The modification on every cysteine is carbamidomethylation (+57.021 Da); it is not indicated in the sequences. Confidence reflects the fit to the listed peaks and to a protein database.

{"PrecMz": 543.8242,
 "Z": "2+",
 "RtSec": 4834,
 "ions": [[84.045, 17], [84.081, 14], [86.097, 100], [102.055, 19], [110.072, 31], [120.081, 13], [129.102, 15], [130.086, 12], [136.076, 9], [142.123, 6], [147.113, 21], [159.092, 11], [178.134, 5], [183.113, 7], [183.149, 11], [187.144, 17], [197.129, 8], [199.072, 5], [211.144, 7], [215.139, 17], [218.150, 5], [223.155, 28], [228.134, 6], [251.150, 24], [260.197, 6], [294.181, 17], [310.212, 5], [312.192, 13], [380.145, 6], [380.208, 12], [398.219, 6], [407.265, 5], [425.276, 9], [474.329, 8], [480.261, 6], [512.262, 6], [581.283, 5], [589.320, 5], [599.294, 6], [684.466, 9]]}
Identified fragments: imm E-H2O = 84.05 | imm K-NH3 = 84.08 | imm L/I = 86.10 | imm E = 102.06 | y1-H2O = 129.10 | y1-NH3 = 130.09 | y1 = 147.11 | a2 = 187.14 | b2-H2O = 197.13 | b2 = 215.14 | y2 = 218.15 | b3-H2O = 310.21 | y5 = 589.32
Candidate peptides:
1) ITLAVLEEAK	very likely, 90%
PTMs: none | Mass error: +0.6 ppm
Likely interfering peptide: HIFNSETDPITLIK, charge 3, m/z 543.29; its peaks: b2 = 251.15 | y2 = 260.20 | b3 = 398.22 | y4 = 474.33 | b4 = 512.26 | b5 = 599.29 | y6 = 684.47

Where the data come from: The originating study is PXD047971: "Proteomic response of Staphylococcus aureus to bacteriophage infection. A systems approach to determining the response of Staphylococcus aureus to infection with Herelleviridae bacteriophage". The analysed material came from Staphylococcus aureus. Recorded for this sample: strain: SA191REV (sequence type 239); material: cells; medium: LB. Digestion was done with trypsin. Data were collected on Q Exactive HF.